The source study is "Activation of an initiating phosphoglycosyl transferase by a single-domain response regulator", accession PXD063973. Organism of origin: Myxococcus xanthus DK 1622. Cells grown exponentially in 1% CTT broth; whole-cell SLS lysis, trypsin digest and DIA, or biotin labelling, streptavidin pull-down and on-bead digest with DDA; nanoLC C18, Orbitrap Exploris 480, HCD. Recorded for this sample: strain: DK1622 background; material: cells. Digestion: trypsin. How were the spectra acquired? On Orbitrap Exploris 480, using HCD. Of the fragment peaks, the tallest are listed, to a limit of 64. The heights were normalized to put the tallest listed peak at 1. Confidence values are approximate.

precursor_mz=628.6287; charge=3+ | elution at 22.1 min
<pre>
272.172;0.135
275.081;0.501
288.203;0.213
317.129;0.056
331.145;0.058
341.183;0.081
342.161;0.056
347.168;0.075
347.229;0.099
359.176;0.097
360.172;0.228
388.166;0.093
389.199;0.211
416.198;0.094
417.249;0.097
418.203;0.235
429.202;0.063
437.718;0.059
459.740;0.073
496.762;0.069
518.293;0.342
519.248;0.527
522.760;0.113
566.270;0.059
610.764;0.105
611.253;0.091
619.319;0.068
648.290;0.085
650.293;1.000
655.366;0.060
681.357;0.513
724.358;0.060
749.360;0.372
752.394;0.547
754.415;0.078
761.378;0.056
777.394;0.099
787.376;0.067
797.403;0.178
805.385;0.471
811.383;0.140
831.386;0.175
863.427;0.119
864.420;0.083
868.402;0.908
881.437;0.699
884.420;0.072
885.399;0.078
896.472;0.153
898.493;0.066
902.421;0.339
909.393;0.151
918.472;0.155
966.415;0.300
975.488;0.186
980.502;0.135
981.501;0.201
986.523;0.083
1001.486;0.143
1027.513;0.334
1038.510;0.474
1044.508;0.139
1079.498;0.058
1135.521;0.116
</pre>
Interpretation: LEGHDGPVLGC(+57.02)VMTADGR
Reliability: 90%
Mass error: -1.2 ppm | Matched intensity: 31% | Bond coverage: 8 of 17 | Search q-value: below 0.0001 | Neutral mass: 1882.864 Da
Ions assigned:
317.129 internal GC(+57.02)V
331.145 internal LGC(+57.02)
347.168 y3
418.203 y4
459.740 b9++
519.248 y5
650.293 y6
749.360 y7
777.394 a8
787.376 b8-H2O
805.385 b8
909.393 y8
918.472 b9
966.415 y9
975.488 b10
1079.498 y10
1135.521 b11
Another precursor seems to contribute: SKTINGNDAVEAYTELR (3+, m/z 627.65): y2 288.203, y3 417.249, y4 518.293, y5 681.357, y6 752.394, y7 881.437, y8 980.502